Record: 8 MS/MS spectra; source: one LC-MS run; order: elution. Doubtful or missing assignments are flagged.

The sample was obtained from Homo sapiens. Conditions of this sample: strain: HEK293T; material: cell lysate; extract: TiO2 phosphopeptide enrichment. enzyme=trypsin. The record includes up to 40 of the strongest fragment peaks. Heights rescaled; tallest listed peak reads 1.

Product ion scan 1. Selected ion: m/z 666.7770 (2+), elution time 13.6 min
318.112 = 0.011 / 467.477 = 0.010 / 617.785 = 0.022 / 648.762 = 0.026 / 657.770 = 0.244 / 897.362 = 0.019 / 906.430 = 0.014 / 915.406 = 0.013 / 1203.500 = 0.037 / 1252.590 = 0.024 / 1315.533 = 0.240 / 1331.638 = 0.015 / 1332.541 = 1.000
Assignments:
1203.500: y10
318.112: b3
897.362: y7-NH3
617.785: precursor-H3PO4^2
657.770: precursor-H2O^2
1332.541: precursor
Sequence: EMGTPGY[+79.9663]RGER
Chance of being right: 0.60

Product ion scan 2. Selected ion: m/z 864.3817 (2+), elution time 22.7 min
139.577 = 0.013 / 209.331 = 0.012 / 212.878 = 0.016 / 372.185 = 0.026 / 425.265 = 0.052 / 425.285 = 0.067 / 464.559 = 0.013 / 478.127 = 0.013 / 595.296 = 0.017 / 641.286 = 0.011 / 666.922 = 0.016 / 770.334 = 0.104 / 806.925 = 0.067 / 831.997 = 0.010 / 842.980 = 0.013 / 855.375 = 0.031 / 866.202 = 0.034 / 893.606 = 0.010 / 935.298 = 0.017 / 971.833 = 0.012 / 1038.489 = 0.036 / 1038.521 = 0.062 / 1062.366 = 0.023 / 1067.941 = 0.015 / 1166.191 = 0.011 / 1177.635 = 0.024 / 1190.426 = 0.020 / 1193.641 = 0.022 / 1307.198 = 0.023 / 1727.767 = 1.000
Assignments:
425.265: y3
1062.366: b8
1190.426: b9
855.375: precursor-H2O^2
1727.767: precursor
Sequence: TAEC[+57.0215]TQY[+79.9663]QQILHR
Chance of being right: 0.80
Alternative assignments: TAEC[+57.0215]T[+79.9663]QYQQILHR [0.05]
The peaks do not settle the modification site.

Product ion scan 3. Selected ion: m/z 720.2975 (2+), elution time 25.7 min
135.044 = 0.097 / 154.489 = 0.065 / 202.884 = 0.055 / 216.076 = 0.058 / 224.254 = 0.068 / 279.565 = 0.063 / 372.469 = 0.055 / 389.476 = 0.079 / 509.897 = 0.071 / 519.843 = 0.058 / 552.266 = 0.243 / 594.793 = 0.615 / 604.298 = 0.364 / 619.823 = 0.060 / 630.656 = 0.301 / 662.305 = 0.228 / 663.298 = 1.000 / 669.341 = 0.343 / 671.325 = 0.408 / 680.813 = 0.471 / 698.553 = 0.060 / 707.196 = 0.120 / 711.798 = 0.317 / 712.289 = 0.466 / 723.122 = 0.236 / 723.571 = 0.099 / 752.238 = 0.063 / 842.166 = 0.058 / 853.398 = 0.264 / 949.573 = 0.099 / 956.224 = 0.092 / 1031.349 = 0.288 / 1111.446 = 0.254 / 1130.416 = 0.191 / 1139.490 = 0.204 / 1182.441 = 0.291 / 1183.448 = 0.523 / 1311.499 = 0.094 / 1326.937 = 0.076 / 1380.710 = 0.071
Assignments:
1182.441: y8
1311.499: y9
1031.349: b7
1130.416: b8
711.798: precursor-NH3^2
Sequence: KESY[+79.9663]SIY[+79.9663]VYK
Chance of being right: 0.90

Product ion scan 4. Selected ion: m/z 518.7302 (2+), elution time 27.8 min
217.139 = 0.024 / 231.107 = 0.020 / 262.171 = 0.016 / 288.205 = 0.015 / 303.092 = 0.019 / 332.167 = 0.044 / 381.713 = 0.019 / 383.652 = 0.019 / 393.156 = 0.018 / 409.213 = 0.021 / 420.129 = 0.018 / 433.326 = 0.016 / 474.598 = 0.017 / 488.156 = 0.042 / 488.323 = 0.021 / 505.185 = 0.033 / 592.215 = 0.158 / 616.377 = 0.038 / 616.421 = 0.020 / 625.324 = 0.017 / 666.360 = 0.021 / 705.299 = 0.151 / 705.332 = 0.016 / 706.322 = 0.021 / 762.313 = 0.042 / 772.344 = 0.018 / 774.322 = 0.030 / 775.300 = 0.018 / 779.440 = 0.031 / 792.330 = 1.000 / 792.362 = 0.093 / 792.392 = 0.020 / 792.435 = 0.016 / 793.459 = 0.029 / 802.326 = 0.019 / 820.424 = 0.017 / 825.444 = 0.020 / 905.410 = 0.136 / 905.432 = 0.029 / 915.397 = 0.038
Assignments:
505.185: y3
592.215: y4
705.299: y5
792.330: y6
905.410: y7
332.167: b3
775.300: b6
488.156: y3-NH3
774.322: y6-H2O
217.139: a2
Sequence: MISLSY[+79.9663]SR
Chance of being right: 0.99

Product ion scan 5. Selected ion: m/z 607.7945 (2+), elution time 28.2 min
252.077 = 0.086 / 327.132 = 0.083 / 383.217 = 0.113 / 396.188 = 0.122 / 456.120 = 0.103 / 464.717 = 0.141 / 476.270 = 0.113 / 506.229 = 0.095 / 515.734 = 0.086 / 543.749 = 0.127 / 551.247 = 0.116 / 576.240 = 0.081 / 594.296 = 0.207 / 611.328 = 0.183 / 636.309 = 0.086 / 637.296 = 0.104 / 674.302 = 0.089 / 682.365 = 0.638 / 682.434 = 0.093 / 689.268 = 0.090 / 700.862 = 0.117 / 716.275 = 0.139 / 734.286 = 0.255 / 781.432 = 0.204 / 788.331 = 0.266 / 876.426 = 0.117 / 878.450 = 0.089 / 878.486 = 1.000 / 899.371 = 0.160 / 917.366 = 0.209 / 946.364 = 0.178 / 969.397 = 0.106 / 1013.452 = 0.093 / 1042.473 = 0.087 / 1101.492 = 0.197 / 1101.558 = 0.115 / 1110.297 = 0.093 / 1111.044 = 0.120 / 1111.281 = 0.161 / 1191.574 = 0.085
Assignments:
576.240: y4
788.331: y6
917.366: y7
515.734: y8^2
1101.492: y9
551.247: y9^2
969.397: b8
899.371: y7-H2O
Sequence: IAIEDPY[+79.9663]SVK
Chance of being right: 0.98

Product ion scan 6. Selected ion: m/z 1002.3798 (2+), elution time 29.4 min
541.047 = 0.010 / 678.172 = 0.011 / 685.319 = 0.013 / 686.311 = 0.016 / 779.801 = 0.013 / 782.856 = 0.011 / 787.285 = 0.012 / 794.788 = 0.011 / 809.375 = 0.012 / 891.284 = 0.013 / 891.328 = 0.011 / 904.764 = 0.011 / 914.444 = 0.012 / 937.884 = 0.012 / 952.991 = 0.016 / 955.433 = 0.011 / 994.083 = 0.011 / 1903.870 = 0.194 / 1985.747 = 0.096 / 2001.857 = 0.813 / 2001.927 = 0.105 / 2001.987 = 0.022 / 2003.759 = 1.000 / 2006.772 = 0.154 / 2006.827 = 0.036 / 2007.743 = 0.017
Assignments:
685.319: y5
914.444: y7
2003.759: precursor
Sequence: NDNDS[+79.9663]WDYTKPY[+79.9663]LGR
Chance of being right: 0.25
Alternative assignments: NDNDSWDY[+79.9663]TKPY[+79.9663]LGR [0.25]
The peaks do not settle the modification site.

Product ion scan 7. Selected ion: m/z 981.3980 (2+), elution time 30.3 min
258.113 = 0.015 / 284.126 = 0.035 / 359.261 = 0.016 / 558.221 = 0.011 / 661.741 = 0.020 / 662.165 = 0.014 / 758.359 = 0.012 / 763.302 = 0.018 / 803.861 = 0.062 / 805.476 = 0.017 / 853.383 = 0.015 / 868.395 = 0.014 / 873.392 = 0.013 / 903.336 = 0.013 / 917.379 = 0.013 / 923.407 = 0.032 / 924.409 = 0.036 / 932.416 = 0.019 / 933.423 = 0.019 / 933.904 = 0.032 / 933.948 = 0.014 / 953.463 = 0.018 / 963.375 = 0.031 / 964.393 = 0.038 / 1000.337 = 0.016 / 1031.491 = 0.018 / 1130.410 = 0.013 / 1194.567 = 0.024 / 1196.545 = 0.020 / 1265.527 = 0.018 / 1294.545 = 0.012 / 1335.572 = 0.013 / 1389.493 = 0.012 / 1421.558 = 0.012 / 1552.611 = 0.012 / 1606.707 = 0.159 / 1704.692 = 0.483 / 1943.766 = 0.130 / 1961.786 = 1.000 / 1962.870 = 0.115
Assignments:
359.261: y3
1421.558: y11
1704.692: y14
258.113: b2
1031.491: y9-H3PO4
1194.567: y10-H3PO4
1606.707: y14-H3PO4
803.861: y14-H3PO4^2
903.336: b8-NH3
932.416: precursor-H3PO4^2
1961.786: precursor
284.126: int. PGE
Sequence: EQPGEEYSEEEES[+79.9663]VLK
Chance of being right: 0.65
Alternative assignments: EQPGEEYS[+79.9663]EEEESVLK [0.25]
The peaks do not settle the modification site.

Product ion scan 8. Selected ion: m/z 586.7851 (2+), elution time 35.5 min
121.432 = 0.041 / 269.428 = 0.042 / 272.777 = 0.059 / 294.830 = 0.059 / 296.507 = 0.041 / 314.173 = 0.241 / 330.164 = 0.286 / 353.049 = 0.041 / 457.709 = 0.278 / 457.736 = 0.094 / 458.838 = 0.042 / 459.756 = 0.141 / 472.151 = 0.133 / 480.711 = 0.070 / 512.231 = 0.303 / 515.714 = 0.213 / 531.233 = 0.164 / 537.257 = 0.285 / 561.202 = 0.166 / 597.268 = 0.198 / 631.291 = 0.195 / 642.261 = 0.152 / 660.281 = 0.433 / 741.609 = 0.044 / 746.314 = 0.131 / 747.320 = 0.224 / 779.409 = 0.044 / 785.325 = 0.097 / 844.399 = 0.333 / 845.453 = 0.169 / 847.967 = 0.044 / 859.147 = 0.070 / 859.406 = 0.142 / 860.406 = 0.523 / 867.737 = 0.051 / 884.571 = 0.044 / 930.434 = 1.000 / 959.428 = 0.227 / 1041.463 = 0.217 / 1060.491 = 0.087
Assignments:
631.291: y4
746.314: y5
859.406: y6
930.434: y7
314.173: b3
785.325: b6
1041.463: y8-H2O
472.151: int. LDY[+79.9663]
Sequence: LEALDY[+79.9663]LQK
Chance of being right: 0.99